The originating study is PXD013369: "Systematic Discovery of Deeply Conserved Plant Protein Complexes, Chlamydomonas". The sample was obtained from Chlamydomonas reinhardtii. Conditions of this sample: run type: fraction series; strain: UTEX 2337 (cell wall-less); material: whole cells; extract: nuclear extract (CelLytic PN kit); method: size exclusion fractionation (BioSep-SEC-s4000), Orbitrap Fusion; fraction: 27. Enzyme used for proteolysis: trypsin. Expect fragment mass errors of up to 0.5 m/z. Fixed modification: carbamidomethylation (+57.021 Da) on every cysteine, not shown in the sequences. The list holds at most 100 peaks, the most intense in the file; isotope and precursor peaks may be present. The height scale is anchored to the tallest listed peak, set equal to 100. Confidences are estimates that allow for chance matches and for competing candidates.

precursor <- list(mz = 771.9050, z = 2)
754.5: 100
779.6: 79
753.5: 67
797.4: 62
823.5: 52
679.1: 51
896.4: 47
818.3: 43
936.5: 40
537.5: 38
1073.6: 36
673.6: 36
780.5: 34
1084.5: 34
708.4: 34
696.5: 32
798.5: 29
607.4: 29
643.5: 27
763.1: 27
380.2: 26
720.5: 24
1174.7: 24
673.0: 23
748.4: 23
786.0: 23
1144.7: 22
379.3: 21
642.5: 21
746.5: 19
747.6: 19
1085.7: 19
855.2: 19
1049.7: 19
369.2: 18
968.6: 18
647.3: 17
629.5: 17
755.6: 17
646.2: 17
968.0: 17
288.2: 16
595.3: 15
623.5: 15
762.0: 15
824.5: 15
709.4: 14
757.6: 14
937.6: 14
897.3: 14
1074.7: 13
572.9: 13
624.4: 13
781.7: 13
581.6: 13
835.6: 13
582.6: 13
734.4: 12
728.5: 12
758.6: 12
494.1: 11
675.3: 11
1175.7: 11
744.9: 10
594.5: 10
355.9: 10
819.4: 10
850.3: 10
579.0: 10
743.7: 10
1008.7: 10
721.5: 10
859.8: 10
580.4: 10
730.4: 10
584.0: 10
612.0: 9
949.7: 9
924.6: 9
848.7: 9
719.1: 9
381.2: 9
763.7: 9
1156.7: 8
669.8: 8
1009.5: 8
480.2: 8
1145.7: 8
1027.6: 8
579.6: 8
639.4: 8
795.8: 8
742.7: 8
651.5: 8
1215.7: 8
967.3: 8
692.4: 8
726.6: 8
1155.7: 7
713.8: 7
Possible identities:
  ADVLAHIDGGGPAPPR: very strong, 99%
PTMs: none; Precursor error: +0.3 ppm; Matched intensity: 29%; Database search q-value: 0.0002; Measured neutral mass: 1541.795 Da; Order taken from the database: A1-D2, G11-A13, P14-R16
Peak labels:
369.2,y3+
537.5,y5+ or y11++
572.9,y12++
594.5,y6+
607.4,b6+
629.5,y13++
651.5,y7+
679.1,y14++
692.4,a7+
708.4,y8+
709.4,y8+ isotope
720.5,b7+
721.5,b7+ isotope
763.1,p-H2O++
823.5,y9+
824.5,y9+ isotope
835.6,b8+
936.5,y10+
937.6,y10+ isotope
1073.6,y11+
1074.7,y11+ isotope
1144.7,y12+
1145.7,y12+ isotope
1156.7,b13-H2O+
1174.7,b13+
1175.7,b13+ isotope